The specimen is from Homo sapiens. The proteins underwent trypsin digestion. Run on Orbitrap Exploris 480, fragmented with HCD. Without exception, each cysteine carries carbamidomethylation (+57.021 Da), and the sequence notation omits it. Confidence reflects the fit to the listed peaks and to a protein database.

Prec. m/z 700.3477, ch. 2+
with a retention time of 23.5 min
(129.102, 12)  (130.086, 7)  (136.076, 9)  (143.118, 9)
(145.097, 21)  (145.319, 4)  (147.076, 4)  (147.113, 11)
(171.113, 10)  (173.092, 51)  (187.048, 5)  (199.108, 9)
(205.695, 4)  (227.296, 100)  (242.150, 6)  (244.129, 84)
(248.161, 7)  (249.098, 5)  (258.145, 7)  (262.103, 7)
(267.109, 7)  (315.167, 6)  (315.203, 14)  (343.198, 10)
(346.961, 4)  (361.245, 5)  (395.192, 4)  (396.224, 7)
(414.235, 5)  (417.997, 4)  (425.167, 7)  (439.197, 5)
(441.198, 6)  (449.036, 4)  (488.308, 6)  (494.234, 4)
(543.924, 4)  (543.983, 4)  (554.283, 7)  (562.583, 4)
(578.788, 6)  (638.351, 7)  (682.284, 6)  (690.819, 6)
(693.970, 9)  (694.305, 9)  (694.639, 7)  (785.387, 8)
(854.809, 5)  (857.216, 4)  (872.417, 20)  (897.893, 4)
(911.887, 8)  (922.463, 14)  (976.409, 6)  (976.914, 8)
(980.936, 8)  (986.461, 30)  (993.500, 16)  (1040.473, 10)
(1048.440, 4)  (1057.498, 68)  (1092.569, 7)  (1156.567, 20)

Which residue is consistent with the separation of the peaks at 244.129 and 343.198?
Delta = 99.069; match: valine (V) (residue mass 99.068).

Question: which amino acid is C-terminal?
K, lysine.

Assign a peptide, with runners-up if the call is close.
TAAVANSM[Oxidation]NYLTK [confident]

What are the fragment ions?
129.10 → y1-18
130.09 → y1-17
136.08 → immonium Y
143.12 → internal AV-28
145.10 → a2
147.11 → y1
171.11 → internal AV
173.09 → b2
242.15 → internal AAV
244.13 → b3
248.16 → y2
315.20 → a4
343.20 → b4
361.25 → y3
396.22 → b5-18
414.24 → b5
578.79 → y10^2
638.35 → y5
785.39 → y6
872.42 → y7
922.46 → y8-64
986.46 → y8
993.50 → y9-64
1040.47 → y9-17
1057.50 → y9
1092.57 → y10-64
1156.57 → y10

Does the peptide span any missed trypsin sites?
No missed sites.

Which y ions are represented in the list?
y1, y2, y3, y5, y6, y7, y8, y9 and y10.

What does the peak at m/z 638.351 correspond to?
Identity of m/z 638.351: y5 - the last 5 residues (NYLTK), charge 1+.

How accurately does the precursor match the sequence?
The computed m/z is 700.3479; the error is therefore -0.3 ppm.